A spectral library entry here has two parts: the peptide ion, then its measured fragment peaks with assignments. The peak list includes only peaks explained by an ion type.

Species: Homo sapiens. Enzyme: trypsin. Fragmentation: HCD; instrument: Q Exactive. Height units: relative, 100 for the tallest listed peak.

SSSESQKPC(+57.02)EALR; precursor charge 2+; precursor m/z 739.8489
175.071 8 [b2]
175.119 22 [y1]
199.071 6 [internal SE-H2O]
216.098 12 [internal SQ]
217.081 9 [internal SE]
244.093 14 [b3-H2O]
286.103 7 [internal SSE-H2O]
304.114 8 [internal SSE]
359.240 9 [y3]
373.136 11 [b4-H2O]
391.146 8 [b4]
544.776 12 [y9^2+]
588.226 4 [b6-H2O]
652.816 12 [y11^2+]
696.327 14 [y12^2+]
731.332 12 [prec-NH3^2+]
745.364 100 [y6]
873.459 26 [y7]
1001.522 9 [y8]
1088.552 15 [y9]
ID confidence: 99%

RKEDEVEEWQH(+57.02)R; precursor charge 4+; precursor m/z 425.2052
110.072 97 [imm(H)]
112.087 13 [imm(R-NH3)]
159.092 63 [imm(W)]
175.119 100 [y1]
369.198 17 [y2]
462.207 16 [y6-H2O^2+]
471.214 14 [y6^2+]
497.263 15 [y3]
529.272 14 [b4]
658.313 14 [b5]
665.316 57 [b10^2+]
ID confidence: 90%